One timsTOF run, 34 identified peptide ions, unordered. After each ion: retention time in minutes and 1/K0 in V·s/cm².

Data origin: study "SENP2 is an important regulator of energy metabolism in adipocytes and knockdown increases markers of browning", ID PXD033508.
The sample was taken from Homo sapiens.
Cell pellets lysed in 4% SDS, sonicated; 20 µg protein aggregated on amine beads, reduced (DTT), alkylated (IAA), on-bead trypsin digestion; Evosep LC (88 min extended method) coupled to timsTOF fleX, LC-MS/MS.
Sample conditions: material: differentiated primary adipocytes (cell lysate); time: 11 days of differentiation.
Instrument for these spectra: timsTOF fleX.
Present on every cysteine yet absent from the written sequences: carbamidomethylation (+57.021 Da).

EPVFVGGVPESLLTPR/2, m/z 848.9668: 58.7 min, 1/K0 1.053
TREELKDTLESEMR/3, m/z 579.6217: 23.8 min, 1/K0 0.844
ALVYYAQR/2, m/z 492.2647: 16.3 min, 1/K0 0.830
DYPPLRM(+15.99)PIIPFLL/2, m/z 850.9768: 80.4 min, 1/K0 1.040
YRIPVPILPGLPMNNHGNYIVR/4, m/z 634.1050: 58.5 min, 1/K0 0.894
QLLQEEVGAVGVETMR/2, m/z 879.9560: 44.1 min, 1/K0 1.066
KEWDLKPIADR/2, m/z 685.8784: 19.7 min, 1/K0 0.932
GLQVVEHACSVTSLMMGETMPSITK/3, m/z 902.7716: 61.8 min, 1/K0 0.963
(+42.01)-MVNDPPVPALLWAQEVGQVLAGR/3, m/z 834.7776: 82.0 min, 1/K0 1.092
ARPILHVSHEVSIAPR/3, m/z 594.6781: 13.6 min, 1/K0 0.876
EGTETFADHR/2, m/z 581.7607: 5.5 min, 1/K0 0.852
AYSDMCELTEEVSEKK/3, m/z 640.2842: 34.1 min, 1/K0 0.880
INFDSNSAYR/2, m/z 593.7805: 18.0 min, 1/K0 0.849
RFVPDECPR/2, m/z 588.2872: 6.9 min, 1/K0 0.854
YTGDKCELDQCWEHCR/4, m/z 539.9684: 17.3 min, 1/K0 0.791
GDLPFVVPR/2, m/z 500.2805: 43.4 min, 1/K0 0.829
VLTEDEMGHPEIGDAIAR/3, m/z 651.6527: 30.6 min, 1/K0 0.843
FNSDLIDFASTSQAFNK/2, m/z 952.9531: 57.2 min, 1/K0 1.109
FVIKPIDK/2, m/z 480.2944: 17.5 min, 1/K0 0.820
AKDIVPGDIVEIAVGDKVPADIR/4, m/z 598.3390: 56.9 min, 1/K0 0.878
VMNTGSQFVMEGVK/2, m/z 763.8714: 32.6 min, 1/K0 0.992
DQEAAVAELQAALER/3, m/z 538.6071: 60.8 min, 1/K0 0.828
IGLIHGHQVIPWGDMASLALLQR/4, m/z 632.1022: 69.6 min, 1/K0 0.814
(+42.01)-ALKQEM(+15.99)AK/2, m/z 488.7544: 5.0 min, 1/K0 0.818
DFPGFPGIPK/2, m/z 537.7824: 52.6 min, 1/K0 0.797
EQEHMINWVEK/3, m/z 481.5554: 25.5 min, 1/K0 0.768
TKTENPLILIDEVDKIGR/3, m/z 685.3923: 58.9 min, 1/K0 0.951
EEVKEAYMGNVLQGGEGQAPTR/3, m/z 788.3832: 27.2 min, 1/K0 0.895
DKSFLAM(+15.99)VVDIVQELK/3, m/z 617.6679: 80.7 min, 1/K0 0.843
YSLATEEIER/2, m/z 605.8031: 23.2 min, 1/K0 0.885
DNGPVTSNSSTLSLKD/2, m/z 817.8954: 19.9 min, 1/K0 1.022
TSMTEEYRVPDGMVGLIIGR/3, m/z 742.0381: 62.9 min, 1/K0 0.860
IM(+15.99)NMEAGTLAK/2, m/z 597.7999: 11.4 min, 1/K0 0.883
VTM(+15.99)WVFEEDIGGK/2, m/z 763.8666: 48.8 min, 1/K0 0.980